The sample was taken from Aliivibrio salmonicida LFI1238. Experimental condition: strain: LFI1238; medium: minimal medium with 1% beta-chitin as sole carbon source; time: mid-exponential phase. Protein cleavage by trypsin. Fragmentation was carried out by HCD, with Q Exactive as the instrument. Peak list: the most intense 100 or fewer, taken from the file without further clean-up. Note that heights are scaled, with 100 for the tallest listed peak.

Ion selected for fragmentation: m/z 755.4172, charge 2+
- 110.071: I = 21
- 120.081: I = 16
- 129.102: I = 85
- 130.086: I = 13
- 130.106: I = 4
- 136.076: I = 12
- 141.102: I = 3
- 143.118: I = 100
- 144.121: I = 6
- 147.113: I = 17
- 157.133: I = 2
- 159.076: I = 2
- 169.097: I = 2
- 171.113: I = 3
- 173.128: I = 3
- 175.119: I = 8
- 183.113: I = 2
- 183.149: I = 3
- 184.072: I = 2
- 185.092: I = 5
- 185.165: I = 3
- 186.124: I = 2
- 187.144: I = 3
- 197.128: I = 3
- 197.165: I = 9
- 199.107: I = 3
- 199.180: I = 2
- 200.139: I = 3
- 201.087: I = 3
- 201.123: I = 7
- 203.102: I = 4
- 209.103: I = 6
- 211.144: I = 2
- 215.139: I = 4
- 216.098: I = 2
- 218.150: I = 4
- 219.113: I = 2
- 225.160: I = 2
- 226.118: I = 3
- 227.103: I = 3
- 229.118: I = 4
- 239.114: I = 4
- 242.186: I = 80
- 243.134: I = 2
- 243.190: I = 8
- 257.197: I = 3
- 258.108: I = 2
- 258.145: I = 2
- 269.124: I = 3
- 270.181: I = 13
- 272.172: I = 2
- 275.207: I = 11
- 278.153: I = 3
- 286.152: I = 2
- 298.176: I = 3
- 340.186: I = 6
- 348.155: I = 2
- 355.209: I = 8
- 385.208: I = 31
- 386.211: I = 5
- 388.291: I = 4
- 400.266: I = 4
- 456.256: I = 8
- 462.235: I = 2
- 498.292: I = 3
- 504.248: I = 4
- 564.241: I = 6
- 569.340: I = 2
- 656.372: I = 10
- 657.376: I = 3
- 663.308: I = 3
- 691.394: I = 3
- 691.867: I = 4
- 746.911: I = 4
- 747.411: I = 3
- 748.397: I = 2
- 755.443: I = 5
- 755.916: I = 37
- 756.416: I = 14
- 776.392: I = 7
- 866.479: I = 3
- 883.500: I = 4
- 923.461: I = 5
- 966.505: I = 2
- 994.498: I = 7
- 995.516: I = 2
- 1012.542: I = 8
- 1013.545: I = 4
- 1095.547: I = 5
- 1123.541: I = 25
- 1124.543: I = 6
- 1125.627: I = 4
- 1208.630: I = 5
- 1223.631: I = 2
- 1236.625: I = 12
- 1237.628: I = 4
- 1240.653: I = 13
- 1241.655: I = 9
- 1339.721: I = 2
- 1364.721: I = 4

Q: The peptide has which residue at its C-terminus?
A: K, lysine.

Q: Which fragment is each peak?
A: 147.11 (y1 +K), 218.15 (y2 +A), 355.21 (y3 +H), 456.26 (y4 +T), 569.34 (y5 +L), 656.37 (y6 +S), 883.50 (y8 +QV), 1012.54 (y9 +E), 1125.63 (y10 +I), 1240.65 (y11 +D), 1339.72 (y12 +V), 171.11 (b1 +[Carbamidomethyl]-L), 270.18 (b2 +V), 385.21 (b3 +D), 498.29 (b4 +I), 129.10 (y1-H2O), 130.09 (y1-NH3), 200.14 (y2-H2O), 201.12 (y2-NH3), 866.48 (y8-NH3), 995.52 (y9-NH3), 1223.63 (y11-NH3), 143.12 (a1), 242.19 (a2), 746.91 (parent-NH3++), 187.14 (LT-CO internal), 197.13 (LT-H2O internal), 209.10 (HA internal), 215.14 (LT internal), 229.12 (DI internal), 239.11 (TH internal), 243.13 (IE internal), 258.11 (EQ internal), 110.07 (imm(H)), 130.11 (y1-H2O 13C), 144.12 (a1 13C), 243.19 (a2 13C), 386.21 (b3 13C), 657.38 (y6 13C), 747.41 (parent-NH3++ 13C), 1013.55 (y9 13C), 1241.66 (y11 13C)

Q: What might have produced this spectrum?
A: [Carbamidomethyl]-LVDIEQVSLTHAK
How sure: highly likely

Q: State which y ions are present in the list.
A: y1, y2, y3, y4, y5, y6, y8, y9, y10, y11 and y12.